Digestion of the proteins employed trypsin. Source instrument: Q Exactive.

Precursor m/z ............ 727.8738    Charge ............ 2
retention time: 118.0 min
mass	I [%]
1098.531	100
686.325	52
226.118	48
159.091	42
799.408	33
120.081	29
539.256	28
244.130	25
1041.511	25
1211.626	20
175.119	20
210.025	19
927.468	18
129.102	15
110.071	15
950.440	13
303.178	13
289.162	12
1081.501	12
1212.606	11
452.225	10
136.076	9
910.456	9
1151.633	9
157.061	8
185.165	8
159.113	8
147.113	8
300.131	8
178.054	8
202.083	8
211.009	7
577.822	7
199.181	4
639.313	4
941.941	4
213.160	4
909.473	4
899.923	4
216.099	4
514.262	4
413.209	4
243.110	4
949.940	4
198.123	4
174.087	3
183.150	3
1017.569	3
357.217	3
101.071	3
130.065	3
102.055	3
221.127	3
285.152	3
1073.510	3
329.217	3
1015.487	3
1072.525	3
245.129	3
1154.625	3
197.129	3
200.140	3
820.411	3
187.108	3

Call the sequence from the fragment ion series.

Precursor at m/z 727.8738 and 2+, hence neutral mass 1453.733 Da.

y ladder, starting at 19.018 for water plus a proton, read from the C-terminus:
y1 175.119: +156.101 = R
y? 289.162: +114.043 = a gap consistent with N, or G + G
y? 452.225: +163.063 = Y
y? 539.256: +87.031 = S
y? 686.325: +147.069 = F
y? 799.408: +113.083 = L/I
y? 927.468: +128.060 = Q
y? 1041.511: +114.043 = N
y? 1098.531: +57.020 = G
y? 1211.626: +113.095 = L/I
Beyond the last y ion, up to the whole peptide (MH+): 243.11 = maybe D + K, or G + W, or R + S; order not shown

The b series goes from the N-terminus, and its starting value is a proton (1.007):
b? 244.130: +243.123 = maybe D + K, or R + S; order not shown
b? 357.217: +113.087 = L/I

What the steps support is <gap 243.123>LGNQLFSY<gap 114.043>R; they leave the rest open. Any L could be I.

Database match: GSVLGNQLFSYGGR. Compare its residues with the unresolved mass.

243.123: GSV, 243.122 by calculation
114.043: GG, 114.043 by calculation
Peptide mass: 1453.731 Da (calculated).

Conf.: 0.99
Ions assigned: 175.119 is y1; 289.162 is y3; 452.225 is y4; 539.256 is y5; 686.325 is y6; 799.408 is y7; 927.468 is y8; 1041.511 is y9; 1098.531 is y10; 1211.626 is y11; 244.130 is b3; 357.217 is b4; 1081.501 is y10-NH3; 226.118 is b3-H2O; 639.313 is b7-NH3; 329.217 is a4; 159.113 is int. SV-CO; 185.165 is int. VL-CO; 187.108 is int. SV; 213.160 is int. VL; 243.110 is int. NQ; 300.131 is int. GNQ; 101.071 is immonium Q; 120.081 is immonium F; 136.076 is immonium Y